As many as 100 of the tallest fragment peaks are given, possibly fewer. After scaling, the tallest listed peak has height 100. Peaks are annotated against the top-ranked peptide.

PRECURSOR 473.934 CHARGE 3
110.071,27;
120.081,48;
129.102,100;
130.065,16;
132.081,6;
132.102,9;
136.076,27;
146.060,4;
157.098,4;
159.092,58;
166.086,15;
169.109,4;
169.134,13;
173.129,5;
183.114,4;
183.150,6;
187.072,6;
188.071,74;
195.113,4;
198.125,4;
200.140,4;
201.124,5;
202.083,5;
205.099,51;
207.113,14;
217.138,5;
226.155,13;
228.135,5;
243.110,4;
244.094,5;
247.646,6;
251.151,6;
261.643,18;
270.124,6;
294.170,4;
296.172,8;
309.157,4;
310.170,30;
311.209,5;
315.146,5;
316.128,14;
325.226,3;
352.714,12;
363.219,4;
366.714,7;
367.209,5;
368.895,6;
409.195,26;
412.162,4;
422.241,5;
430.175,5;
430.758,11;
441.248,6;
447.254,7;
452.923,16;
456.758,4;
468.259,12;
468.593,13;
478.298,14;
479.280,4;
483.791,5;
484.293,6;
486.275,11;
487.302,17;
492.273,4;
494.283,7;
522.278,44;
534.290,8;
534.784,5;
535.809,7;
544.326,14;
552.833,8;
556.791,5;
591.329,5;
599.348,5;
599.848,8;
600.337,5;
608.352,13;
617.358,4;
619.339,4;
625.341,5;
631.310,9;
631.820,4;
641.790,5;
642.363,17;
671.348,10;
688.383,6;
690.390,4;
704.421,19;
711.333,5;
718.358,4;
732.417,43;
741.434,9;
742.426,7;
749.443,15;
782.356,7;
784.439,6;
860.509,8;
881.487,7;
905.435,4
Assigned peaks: 205.099 [y1], 688.383 [y5], 294.170 [b2], 409.195 [b3], 522.278 [b4], 261.643 [b4^2], 619.339 [b5], 310.170 [b5^2], 732.417 [b6], 366.714 [b6^2], 860.509 [b7], 430.758 [b7^2], 487.302 [b8^2], 544.326 [b9^2], 608.352 [b10^2], 315.146 [y2-18], 316.128 [y2-17], 430.175 [y3-17], 671.348 [y5-17], 784.439 [y6-17], 881.487 [y7-17], 441.248 [y7-17^2], 422.241 [b7-17^2], 478.298 [b8-18^2], 535.809 [b9-17^2], 599.348 [b10-18^2], 599.848 [b10-17^2], 494.283 [a4], 704.421 [a6], 468.259 [parent-17^3], 200.140 [LN-28 internal], 228.135 [LN internal], 243.110 [NQ internal], 484.293 [KLNQ internal], 110.071 [Imm-H], 159.092 [Imm-W], 468.593 [parent-17^3 isotope]
Call: HRDLPIKLNQW
Confidence: confident
Molecular formula: C65H102N20O16
Theoretical neutral mass: 1418.7783 Da
Cleavages seen: 9 of 10
Protein match: Bifunctional glutamate/proline--tRNA ligase (EPRS1, P07814)
Observed mass: 1418.780 Da
Stretches of unproven order: H1-R2

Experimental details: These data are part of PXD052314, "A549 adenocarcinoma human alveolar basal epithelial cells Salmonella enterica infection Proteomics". The study's record names Escherichia coli and Homo sapiens. Sample details: strain: A549; material: cells. Was there a digestion step? No, the peptides were measured without protease treatment. Instrument and fragmentation method: Orbitrap Exploris 480, HCD.